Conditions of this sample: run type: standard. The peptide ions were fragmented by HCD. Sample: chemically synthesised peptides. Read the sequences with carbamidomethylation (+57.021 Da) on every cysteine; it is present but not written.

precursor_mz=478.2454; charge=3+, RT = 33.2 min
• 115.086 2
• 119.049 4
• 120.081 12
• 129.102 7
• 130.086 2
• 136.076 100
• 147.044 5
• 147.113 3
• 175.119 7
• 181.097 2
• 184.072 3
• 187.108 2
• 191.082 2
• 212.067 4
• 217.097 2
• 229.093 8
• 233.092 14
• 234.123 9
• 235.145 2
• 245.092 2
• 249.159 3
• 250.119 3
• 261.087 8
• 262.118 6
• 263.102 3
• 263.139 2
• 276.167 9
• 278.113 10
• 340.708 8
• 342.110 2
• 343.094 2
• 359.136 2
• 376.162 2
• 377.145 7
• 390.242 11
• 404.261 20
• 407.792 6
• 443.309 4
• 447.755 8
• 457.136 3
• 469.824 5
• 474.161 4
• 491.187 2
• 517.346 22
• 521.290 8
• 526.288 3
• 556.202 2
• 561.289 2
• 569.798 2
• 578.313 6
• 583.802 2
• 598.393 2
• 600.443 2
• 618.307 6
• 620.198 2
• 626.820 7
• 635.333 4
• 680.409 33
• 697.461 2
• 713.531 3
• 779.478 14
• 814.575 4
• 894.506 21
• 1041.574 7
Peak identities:
  175.119 y1 +R
  276.167 y2 +T
  404.261 y3 +K
  517.346 y4 +I
  680.409 y5 +Y
  340.708 y5^2+
  779.478 y6 +V
  390.242 y6^2+
  894.506 y7 +D
  447.755 y7^2+
  1041.574 y8 +F
  521.290 y8^2+
  578.313 y9^2+ +N
  635.333 y10^2+ +N
  278.113 b2 +YN
  569.798 y9-NH3^2+
  626.820 y10-NH3^2+
  261.087 b2-NH3
  250.119 a2
  229.093 internal-NN
  234.123 internal-NF-CO
  235.145 internal-VY-CO
  262.118 internal-NF
  263.102 internal-FD
  263.139 internal-VY
  376.162 internal-NNF
  377.145 internal-NFD
  491.187 internal-NNFD
  120.081 imm(F)
  136.076 imm(Y)
Leading candidate: YNNFDVYIKTR, probability 0.99
Modifications: none; Molecular formula: C66H97N17O19; Error: -0.2 ppm; Observed mass: 1431.714 Da